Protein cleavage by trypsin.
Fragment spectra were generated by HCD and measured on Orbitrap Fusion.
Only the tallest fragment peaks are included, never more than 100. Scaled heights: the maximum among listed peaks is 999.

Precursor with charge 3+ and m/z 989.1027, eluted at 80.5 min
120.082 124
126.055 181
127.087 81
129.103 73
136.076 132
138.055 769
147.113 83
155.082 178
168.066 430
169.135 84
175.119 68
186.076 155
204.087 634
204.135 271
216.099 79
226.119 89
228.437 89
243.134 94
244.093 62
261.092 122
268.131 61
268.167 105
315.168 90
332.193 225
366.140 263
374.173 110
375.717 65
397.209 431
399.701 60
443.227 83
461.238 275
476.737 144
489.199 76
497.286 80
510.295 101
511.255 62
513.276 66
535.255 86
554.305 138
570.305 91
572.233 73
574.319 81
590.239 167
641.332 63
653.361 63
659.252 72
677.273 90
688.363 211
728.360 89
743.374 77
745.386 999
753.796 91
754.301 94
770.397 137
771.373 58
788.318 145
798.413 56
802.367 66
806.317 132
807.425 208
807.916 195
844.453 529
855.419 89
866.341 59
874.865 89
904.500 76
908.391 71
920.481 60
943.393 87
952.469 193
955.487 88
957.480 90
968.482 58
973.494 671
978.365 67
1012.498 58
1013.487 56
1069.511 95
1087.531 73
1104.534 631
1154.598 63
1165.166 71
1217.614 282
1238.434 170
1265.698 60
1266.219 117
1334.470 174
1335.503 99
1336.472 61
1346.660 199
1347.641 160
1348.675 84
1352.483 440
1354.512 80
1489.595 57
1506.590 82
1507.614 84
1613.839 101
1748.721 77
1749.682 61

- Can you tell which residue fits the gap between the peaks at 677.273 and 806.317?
  The residue mass of glutamate (E) is 129.043, which matches the gap of 129.044.

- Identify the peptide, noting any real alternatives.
  SASQDTSEN[+0.9840]GMENPGLELMEVGNLEQGK [high, 95%]

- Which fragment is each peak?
  y7 at 745.386 | y9 at 973.494 | y10 at 1104.534 | y8 at 844.453 | b13 at 1352.483 | internal PGLE at 397.209 | y11 at 1217.614 | y4 at 461.238 | y2 at 204.135 | y3 at 332.193 | y6 at 688.363 | y15(2+) at 807.425 | y12 at 1346.660 | internal PG at 155.082 | b13-H2O at 1334.470 | b12 at 1238.434 | b6 at 590.239 | b8-H2O at 788.318 | b8 at 806.317 | internal ME at 261.092 | b4 at 374.173 | internal PGL at 268.167 | internal PGLEL at 510.295 | y15 at 1613.839 | internal LE at 243.134 | b7 at 677.273 | y3-NH3 at 315.168 | y7-NH3 at 728.360 | y16-H2O(2+) at 855.419 | y9-H2O at 955.487 | y4-H2O at 443.227 | y1 at 147.113 | b15 at 1506.590 | y5 at 574.319 | internal PG-CO at 127.087 | internal SQ at 216.099 | b17 at 1748.721 | b5 at 489.199 | y1-H2O at 129.103 | b6-H2O at 572.233 | b7-H2O at 659.252 | b10 at 978.365 | internal PGLELM at 641.332 | internal QD at 244.093 | y15-H2O(2+) at 798.413